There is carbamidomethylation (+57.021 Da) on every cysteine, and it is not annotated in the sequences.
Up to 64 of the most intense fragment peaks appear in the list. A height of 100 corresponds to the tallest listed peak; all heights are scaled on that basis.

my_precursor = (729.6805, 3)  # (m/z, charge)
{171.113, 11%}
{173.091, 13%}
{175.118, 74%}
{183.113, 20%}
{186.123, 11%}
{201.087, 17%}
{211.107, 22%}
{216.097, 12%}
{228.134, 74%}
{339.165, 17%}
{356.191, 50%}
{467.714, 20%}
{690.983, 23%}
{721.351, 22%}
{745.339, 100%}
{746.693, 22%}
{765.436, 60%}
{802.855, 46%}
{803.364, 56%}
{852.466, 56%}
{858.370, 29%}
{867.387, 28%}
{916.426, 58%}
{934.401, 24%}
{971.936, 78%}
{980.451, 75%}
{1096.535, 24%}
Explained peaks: [(175.118, "y1"), (467.714, "y7²⁺"), (745.339, "y13²⁺"), (802.855, "y14²⁺"), (916.426, "y16²⁺"), (980.451, "y17²⁺"), (228.134, "b2"), (356.191, "b3"), (858.370, "y15-NH3²⁺"), (971.936, "y17-NH3²⁺"), (211.107, "b2-NH3"), (339.165, "b3-NH3"), (171.113, "internal-GL"), (803.364, "y14²⁺ isotope")]
Proposed peptide: VQQVQDAQAGLDEDRETER [fairly confident]
Calculated mass: 2186.0200 Da; Intensity explained: 68%; Precursor neutral mass: 2186.020 Da; Residues the ladder does not order: V1-Q2, V4-Q5, A7-D12, E13-E18

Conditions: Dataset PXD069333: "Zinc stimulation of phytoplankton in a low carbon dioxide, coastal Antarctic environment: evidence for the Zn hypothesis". Conditions of this sample: organism: marine phytoplankton community (marine metagenome); material: seawater particulate biomass on GFF filter; setting: coastal Antarctic surface ocean, shipboard incubation. Proteolytic enzyme: trypsin. Mass spectrometer: Orbitrap Fusion.